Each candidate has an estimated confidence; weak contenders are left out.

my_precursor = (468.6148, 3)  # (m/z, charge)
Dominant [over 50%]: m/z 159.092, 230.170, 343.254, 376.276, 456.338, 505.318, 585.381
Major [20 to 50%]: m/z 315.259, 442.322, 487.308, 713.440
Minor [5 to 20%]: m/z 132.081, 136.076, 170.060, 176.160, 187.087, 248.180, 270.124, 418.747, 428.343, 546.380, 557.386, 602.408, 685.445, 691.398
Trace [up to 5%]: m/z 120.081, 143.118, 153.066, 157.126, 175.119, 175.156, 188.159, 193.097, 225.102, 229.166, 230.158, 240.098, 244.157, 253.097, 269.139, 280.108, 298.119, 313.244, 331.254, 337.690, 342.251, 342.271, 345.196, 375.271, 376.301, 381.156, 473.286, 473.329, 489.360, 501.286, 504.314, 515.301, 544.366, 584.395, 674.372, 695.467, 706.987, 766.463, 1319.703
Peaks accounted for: 376.276 = y1 +K(tmt); 505.318 = y2 +E; 691.398 = y3 +W; 343.254 = b1 +(tmt)-L; 456.338 = b2 +L; 585.381 = b3 +E; 713.440 = b4 +Q; 487.308 = y2-H2O; 244.157 = y2-H2O++; 674.372 = y3-NH3; 337.690 = y3-NH3++; 315.259 = a1; 428.343 = a2; 557.386 = a3; 685.445 = a4; 159.092 = imm. W; 230.170 = whole tag
Call: (tmt)-LLEQWEK(tmt)
ID confidence: fairly high
Other contenders: none
Modified residues: a TMT 6/10/11-plex tag on the N-terminus and a TMT 6/10/11-plex tag on K7
Calculated monoisotopic mass: 1402.8226 Da
Share of listed intensity explained: 75%
Cleavages seen: 6 of 6
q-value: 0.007
Precursor neutral mass: 1402.823 Da
Order taken from the database: none

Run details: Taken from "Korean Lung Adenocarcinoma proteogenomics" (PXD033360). Sample origin: Homo sapiens. The peptides come from proteins digested with trypsin. For these measurements the instrument was Q Exactive and fragmentation was done by HCD.